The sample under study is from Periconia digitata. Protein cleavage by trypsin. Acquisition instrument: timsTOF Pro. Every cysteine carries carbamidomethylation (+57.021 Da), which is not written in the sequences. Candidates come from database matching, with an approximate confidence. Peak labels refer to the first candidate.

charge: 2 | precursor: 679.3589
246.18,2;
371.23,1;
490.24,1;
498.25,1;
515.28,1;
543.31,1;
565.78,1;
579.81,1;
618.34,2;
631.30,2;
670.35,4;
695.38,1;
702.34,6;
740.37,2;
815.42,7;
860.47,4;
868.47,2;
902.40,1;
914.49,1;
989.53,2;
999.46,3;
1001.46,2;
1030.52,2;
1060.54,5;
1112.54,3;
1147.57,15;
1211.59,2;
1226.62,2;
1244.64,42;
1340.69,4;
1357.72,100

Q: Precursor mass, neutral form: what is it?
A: The expression (m/z − 1.00728) × 2 evaluates to 1356.703 Da.

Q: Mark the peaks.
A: y2 at 246.18, y4 at 490.24, y5 at 618.34, y7 at 860.47, y8 at 989.53, y9 at 1060.54, y10 at 1147.57, y11 at 1244.64, b5 at 498.25, b7 at 740.37, b8 at 868.47, b10 at 1112.54, b11 at 1211.59, y10-NH3++ at 565.78, y11-H2O at 1226.62, p-H2O++ at 670.35, p at 1357.72, internal-ELK at 371.23

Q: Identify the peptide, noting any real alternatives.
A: LPSAEELKEDVK
Chance of being right: 99%
Runners-up: -
Likely co-fragmented peptide: TVQDVIATEPER/2 at m/z 679.35, with y5 at 631.30, y6 at 702.34, y7 at 815.42, y8 at 914.49